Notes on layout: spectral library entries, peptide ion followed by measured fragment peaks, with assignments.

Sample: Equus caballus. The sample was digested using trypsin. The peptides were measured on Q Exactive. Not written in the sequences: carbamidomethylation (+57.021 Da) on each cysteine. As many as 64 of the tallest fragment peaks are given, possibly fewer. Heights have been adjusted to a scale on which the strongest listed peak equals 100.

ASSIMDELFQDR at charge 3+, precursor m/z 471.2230
Masse 130.087 Int. 5
Masse 131.082 Int. 12 (a(2)+)
Masse 136.076 Int. 21
Masse 141.066 Int. 4 (b(2)-H2O+)
Masse 147.113 Int. 7
Masse 155.118 Int. 8
Masse 158.093 Int. 14 (y(1)-NH3+)
Masse 159.076 Int. 14 (b(2)+)
Masse 162.091 Int. 4
Masse 165.055 Int. 6
Masse 165.102 Int. 12
Masse 169.134 Int. 5
Masse 170.096 Int. 4
Masse 173.092 Int. 26
Masse 173.129 Int. 38 (SI-CO internal)
Masse 175.119 Int. 78 (y(1)+)
Masse 182.082 Int. 8
Masse 183.113 Int. 4 (SI-H2O internal)
Masse 183.150 Int. 6
Masse 197.129 Int. 5
Masse 201.124 Int. 13 (SI internal)
Masse 203.139 Int. 6
Masse 207.113 Int. 23
Masse 210.088 Int. 11
Masse 215.139 Int. 6
Masse 217.082 Int. 6 (DE-CO internal)
Masse 217.137 Int. 4
Masse 219.081 Int. 6 (MD-CO internal)
Masse 228.098 Int. 20 (b(3)-H2O+)
Masse 233.165 Int. 7
Masse 235.108 Int. 6
Masse 243.117 Int. 9
Masse 245.077 Int. 18 (DE internal)
Masse 246.108 Int. 6 (b(3)+)
Masse 247.075 Int. 16 (MD internal)
Masse 252.134 Int. 4
Masse 259.108 Int. 4
Masse 270.145 Int. 8 (SSI-H2O internal)
Masse 273.119 Int. 8 (y(2)-NH3+)
Masse 276.135 Int. 11 (FQ internal)
Masse 285.135 Int. 4
Masse 288.156 Int. 5 (SSI internal)
Masse 290.146 Int. 21 (y(2)+)
Masse 313.187 Int. 9
Masse 316.114 Int. 6
Masse 327.146 Int. 11
Masse 331.198 Int. 4 (a(4)+)
Masse 341.182 Int. 13 (b(4)-H2O+)
Masse 357.250 Int. 9
Masse 359.192 Int. 4 (b(4)+)
Masse 376.117 Int. 12 (MDE internal)
Masse 383.167 Int. 5
Masse 384.152 Int. 6
Masse 400.194 Int. 6 (y(3)-H2O+)
Masse 401.178 Int. 18 (y(3)-NH3+)
Masse 418.205 Int. 58 (y(3)+)
Masse 474.215 Int. 4
Masse 530.234 Int. 4
Masse 548.246 Int. 8 (y(4)-NH3+)
Masse 565.274 Int. 100 (y(4)+)
Masse 678.358 Int. 21 (y(5)+)
Masse 807.402 Int. 7 (y(6)+)
Masse 922.424 Int. 8 (y(7)+)
Masse 1053.469 Int. 7 (y(8)+)
How sure: near certain, 99%

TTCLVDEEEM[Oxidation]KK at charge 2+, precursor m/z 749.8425
Masse 130.086 Int. 47 (y(1)-NH3+)
Masse 133.043 Int. 100 (imm. C(cam))
Masse 136.076 Int. 13
Masse 147.113 Int. 22 (y(1)+)
Masse 157.097 Int. 13
Masse 175.108 Int. 21 (a(2)+)
Masse 175.119 Int. 22
Masse 190.086 Int. 16
Masse 203.103 Int. 13 (b(2)+)
Masse 230.150 Int. 29
Masse 244.166 Int. 13
Masse 246.127 Int. 48
Masse 254.113 Int. 14
Masse 259.108 Int. 12
Masse 262.085 Int. 13
Masse 274.122 Int. 23
Masse 281.161 Int. 17
Masse 345.123 Int. 21 (b(3)-H2O+)
Masse 360.156 Int. 29
Masse 363.133 Int. 15 (b(3)+)
Masse 422.242 Int. 17 (y(3)+)
Masse 622.321 Int. 45
Masse 685.395 Int. 17
Masse 860.395 Int. 20 (y(7)-CH4SO+)
Masse 924.394 Int. 19 (y(7)+)
Masse 959.470 Int. 29 (y(8)-CH4SO+)
Masse 1023.464 Int. 18 (y(8)+)
How sure: near certain, 99%

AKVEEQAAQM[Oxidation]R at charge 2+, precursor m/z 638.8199
Masse 130.106 Int. 14
Masse 155.118 Int. 12
Masse 175.119 Int. 20 (y(1)+)
Masse 183.113 Int. 10 (b(2)-NH3+)
Masse 183.149 Int. 10
Masse 200.140 Int. 100 (b(2)+)
Masse 210.160 Int. 14
Masse 221.353 Int. 12
Masse 227.140 Int. 11
Masse 229.118 Int. 10 (VE internal)
Masse 256.166 Int. 41
Masse 281.197 Int. 27 (b(3)-H2O+)
Masse 299.207 Int. 43 (b(3)+)
Masse 385.209 Int. 17
Masse 457.251 Int. 22 (y(4)-CH4SO+)
Masse 521.249 Int. 12 (y(4)+)
Masse 528.289 Int. 29 (y(5)-CH4SO+)
Masse 592.286 Int. 16 (y(5)+)
Masse 656.348 Int. 31 (y(6)-CH4SO+)
Masse 720.345 Int. 12 (y(6)+)
Masse 785.390 Int. 51 (y(7)-CH4SO+)
Masse 849.389 Int. 24 (y(7)+)
Masse 914.433 Int. 75 (y(8)-CH4SO+)
Masse 978.434 Int. 26 (y(8)+)
Masse 1013.502 Int. 79 (y(9)-CH4SO+)
Masse 1077.501 Int. 21 (y(9)+)
How sure: near certain, 99%

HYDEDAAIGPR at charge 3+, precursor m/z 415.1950
Masse 130.086 Int. 22
Masse 130.106 Int. 10
Masse 136.076 Int. 75 (imm. Y)
Masse 147.113 Int. 28
Masse 152.082 Int. 27
Masse 155.081 Int. 14
Masse 156.077 Int. 9
Masse 157.134 Int. 5
Masse 158.093 Int. 8 (y(1)-NH3+)
Masse 162.103 Int. 11
Masse 166.061 Int. 24
Masse 173.129 Int. 5
Masse 175.119 Int. 28 (y(1)+)
Masse 180.077 Int. 29
Masse 181.109 Int. 5
Masse 187.071 Int. 5
Masse 187.108 Int. 5
Masse 187.144 Int. 5
Masse 199.181 Int. 45
Masse 207.114 Int. 3
Masse 207.124 Int. 12
Masse 209.103 Int. 9
Masse 216.098 Int. 3
Masse 227.175 Int. 5
Masse 235.119 Int. 38
Masse 239.114 Int. 8
Masse 240.134 Int. 7
Masse 257.161 Int. 7 (y(5)++)
Masse 258.145 Int. 11
Masse 268.166 Int. 5 (IGP internal)
Masse 269.129 Int. 4
Masse 272.172 Int. 4 (y(2)+)
Masse 273.134 Int. 9 (a(2)+)
Masse 274.187 Int. 33
Masse 299.139 Int. 12
Masse 301.130 Int. 12 (b(2)+)
Masse 309.119 Int. 7
Masse 312.167 Int. 6 (y(3)-NH3+)
Masse 316.115 Int. 4 (EDA internal)
Masse 319.140 Int. 6
Masse 320.885 Int. 12
Masse 321.883 Int. 23
Masse 329.193 Int. 26 (y(3)+)
Masse 338.895 Int. 10
Masse 339.894 Int. 6
Masse 344.976 Int. 100
Masse 362.203 Int. 8
Masse 408.188 Int. 5
Masse 442.277 Int. 21 (y(4)+)
Masse 455.178 Int. 5
Masse 458.725 Int. 6
Masse 491.224 Int. 5
Masse 503.258 Int. 7
Masse 513.314 Int. 5 (y(5)+)
Masse 552.235 Int. 4
Masse 553.237 Int. 6
Masse 652.300 Int. 5
Masse 660.226 Int. 7 (b(5)+)
Masse 666.320 Int. 8
Masse 731.263 Int. 5 (b(6)+)
Masse 777.380 Int. 5
Masse 778.384 Int. 13
Masse 779.386 Int. 15
How sure: near certain, 99%